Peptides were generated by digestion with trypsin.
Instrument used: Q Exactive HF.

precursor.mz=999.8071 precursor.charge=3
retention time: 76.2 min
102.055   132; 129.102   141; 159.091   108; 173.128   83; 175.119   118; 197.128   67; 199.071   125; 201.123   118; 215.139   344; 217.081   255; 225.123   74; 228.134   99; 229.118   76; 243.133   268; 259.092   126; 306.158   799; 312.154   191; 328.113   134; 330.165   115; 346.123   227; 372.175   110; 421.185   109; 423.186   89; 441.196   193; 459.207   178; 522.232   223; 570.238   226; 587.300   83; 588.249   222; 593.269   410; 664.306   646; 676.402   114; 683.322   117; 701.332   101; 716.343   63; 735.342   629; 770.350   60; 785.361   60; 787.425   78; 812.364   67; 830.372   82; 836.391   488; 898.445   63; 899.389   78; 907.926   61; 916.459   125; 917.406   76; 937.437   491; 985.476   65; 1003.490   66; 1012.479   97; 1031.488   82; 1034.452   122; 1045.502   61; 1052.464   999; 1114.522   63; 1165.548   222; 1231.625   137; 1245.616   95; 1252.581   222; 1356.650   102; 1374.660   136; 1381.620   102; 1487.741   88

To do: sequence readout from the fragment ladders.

For precursor m/z 999.8071 and charge 3+: neutral mass 2996.399 Da.

Beginning at water plus a proton (19.018), read the y ions from the C-terminus:
y1 175.119: +156.101 = R
y2 306.158: +131.039 = M
y3 421.185: +115.027 = D
y4 522.232: +101.047 = T
y5 593.269: +71.037 = A
y6 664.306: +71.037 = A
y7 735.342: +71.036 = A
y8 836.391: +101.049 = T
y9 937.437: +101.046 = T
y10 1052.464: +115.027 = D
y11 1165.548: +113.084 = L/I
y12 1252.581: +87.033 = S
y13 1381.620: +129.039 = E
Between the last y ion and the whole peptide (MH+): 1615.79 = a gap that this step does not resolve

For the b series, read from the N-terminus and start from a proton (1.007):
b2 243.133: +242.126 = perhaps E + L/I, or K + N (order unknown)
b3 330.165: +87.032 = S
b4 459.207: +129.042 = E
b5 588.249: +129.042 = E
b6 701.332: +113.083 = L/I
b7 830.372: +129.040 = E
b8 917.406: +87.034 = S
b 1245.616: +328.210 = a gap that this step does not resolve
b 1374.660: +129.044 = E
b 1487.741: +113.081 = L/I

Between the cleavages of b 1487.741 and y 1381.620, by the precursor mass: 129.05 = E

Partial sequence: <242.126>SEELES<328.210>ELEESLDTTAAATDMR. Read L as L or I.

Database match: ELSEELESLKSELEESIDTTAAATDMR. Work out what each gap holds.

242.126 Da is EL, whose residues add up to 242.127.
328.210 Da is LKS, whose residues add up to 328.211.
Calculated mass 2996.402 Da; observed 2996.399 Da.

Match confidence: confident
Ion assignments:
102.055: a(1)
173.128: int LS-28
175.119: y(1)
199.071: int SE-18
201.123: int LS
215.139: a(2)
217.081: int SE
225.123: b(2)-18
229.118: int ID
243.133: b(2)
259.092: int EE
306.158: y(2)
312.154: b(3)-18
328.113: int SEE-18
330.165: b(3)
346.123: int SEE
372.175: int EEL
421.185: y(3)
441.196: b(4)-18
459.207: b(4)
522.232: y(4)
570.238: b(5)-18
588.249: b(5)
593.269: y(5)
664.306: y(6)
683.322: b(6)-18
701.332: b(6)
735.342: y(7)
830.372: b(7)
836.391: y(8)
899.389: b(8)-18
907.926: b(16)-18^2
917.406: b(8)
937.437: y(9)
1012.479: b(9)-18
1034.452: y(10)-18
1052.464: y(10)
1165.548: y(11)
1245.616: b(11)
1252.581: y(12)
1356.650: b(12)-18
1374.660: b(12)
1381.620: y(13)
1487.741: b(13)